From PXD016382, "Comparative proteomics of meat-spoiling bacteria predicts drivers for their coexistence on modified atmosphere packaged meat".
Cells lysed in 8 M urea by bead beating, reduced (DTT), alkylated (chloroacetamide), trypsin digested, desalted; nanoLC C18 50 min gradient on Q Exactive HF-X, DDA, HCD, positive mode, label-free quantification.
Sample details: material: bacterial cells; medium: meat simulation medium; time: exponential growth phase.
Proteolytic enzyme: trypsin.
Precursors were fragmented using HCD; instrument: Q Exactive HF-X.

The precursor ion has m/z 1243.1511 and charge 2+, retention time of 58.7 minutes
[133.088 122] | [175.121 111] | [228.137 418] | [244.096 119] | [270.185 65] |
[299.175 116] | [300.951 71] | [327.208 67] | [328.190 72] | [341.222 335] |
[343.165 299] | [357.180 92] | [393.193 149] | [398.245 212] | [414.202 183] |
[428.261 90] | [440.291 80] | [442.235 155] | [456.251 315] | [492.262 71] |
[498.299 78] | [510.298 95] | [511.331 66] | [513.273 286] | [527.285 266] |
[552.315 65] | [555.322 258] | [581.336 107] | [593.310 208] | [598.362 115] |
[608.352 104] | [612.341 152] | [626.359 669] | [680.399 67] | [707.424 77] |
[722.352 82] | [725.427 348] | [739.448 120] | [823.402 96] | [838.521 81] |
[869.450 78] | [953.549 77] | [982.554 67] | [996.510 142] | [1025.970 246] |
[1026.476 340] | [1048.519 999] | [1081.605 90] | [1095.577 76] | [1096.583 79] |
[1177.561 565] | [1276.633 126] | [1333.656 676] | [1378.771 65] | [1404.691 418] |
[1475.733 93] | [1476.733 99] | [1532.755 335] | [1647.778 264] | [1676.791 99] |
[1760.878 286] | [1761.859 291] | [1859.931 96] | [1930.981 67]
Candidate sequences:
- VLDGAVAVLDGAAGVEPQTETVW[+31.9898]R - high
Elemental formula: C108H173N29O38
Calculated monoisotopic mass: 2484.2496 Da
Precursor error: +15.3 ppm
Intensity explained: 69%
Observed mass: 2484.288 Da
Order not fixed by the main ion series: V1-D3, G4-A5, P17-Q18
Ion assignments:
175.121: y1
393.193: y2
492.262: y3
593.310: y4
722.352: y5
823.402: y6
1048.519: y8
1177.561: y9
1276.633: y10
1333.656: y11
1404.691: y12
1475.733: y13
1532.755: y14
1647.778: y15
1760.878: y16
1859.931: y17
1930.981: y18
328.190: b3
456.251: b5
555.322: b6
626.359: b7
725.427: b8
838.521: b9
953.549: b10
1081.605: b12
608.352: b7-H2O
707.424: b8-H2O
598.362: a7
228.137: internal GAV
244.096: internal DGA
270.185: internal VAV
299.175: internal GAVA
341.222: internal AVAV
343.165: internal DGAV
357.180: internal LDGA
1476.733: y13 iso1